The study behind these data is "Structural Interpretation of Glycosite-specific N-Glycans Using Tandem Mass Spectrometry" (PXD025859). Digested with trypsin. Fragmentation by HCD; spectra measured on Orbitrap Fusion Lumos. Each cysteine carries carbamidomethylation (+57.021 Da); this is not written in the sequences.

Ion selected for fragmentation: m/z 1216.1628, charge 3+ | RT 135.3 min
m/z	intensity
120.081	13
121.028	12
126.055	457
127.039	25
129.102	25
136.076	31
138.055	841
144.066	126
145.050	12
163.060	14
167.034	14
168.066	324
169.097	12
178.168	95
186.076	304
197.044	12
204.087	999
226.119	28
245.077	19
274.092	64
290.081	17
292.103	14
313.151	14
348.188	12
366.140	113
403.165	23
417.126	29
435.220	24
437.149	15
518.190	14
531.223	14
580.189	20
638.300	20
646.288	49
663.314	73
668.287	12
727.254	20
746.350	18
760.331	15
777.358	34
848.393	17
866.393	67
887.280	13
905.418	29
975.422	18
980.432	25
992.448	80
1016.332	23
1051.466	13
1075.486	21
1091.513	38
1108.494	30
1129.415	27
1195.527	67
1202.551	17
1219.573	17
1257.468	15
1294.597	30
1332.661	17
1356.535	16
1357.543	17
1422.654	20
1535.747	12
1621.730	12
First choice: none found
Observed mass: 3645.467 Da